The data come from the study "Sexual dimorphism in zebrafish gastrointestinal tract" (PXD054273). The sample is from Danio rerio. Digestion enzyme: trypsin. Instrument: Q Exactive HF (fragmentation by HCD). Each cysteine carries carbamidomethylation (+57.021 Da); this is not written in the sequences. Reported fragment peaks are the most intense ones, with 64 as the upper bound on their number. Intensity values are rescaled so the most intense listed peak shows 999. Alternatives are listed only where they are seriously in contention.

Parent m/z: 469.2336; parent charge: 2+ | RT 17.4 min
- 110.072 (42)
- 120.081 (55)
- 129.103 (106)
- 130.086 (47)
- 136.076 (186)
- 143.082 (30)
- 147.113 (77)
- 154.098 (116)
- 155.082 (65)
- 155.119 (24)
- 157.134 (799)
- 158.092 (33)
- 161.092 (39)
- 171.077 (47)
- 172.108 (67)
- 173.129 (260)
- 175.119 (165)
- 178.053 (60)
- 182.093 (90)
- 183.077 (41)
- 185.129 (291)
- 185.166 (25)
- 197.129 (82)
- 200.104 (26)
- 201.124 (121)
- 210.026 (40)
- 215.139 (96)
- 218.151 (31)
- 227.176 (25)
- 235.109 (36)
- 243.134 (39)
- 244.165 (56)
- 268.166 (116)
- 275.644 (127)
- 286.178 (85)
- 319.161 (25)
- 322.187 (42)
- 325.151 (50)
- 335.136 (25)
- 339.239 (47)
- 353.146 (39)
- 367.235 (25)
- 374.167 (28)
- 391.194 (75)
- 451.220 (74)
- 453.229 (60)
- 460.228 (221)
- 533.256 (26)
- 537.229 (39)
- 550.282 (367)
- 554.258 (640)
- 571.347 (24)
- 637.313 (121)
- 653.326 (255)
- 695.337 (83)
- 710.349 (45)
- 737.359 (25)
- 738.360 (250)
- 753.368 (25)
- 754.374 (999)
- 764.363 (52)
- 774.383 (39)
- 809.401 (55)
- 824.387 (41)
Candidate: QATSPMFR
Confidence: firm
Competing matches: -
Mods: none
Chemical formula: C40H64N12O12S
Calculated mass: 936.4487 Da
Intensity explained: 24%
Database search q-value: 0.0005
From protein: glycine hydroxymethyltransferase (shmt2, A9LDD9)
Residues: 329-336
Taxon: Danio rerio
Observed mass: 936.453 Da
Matched peaks: imm. F = 120.081; y1-NH3 = 158.092; a2 = 172.108; y1 = 175.119; b2-H2O = 182.093; b2-NH3 = 183.077; b2 = 200.104; y4 2+ = 275.644; y5 2+ = 319.161; y2 = 322.187; y3 = 453.229; p-H2O 2+ = 460.228; y4-NH3 = 533.256; y4 = 550.282; y5 = 637.313; y6 = 738.360; y7 = 809.401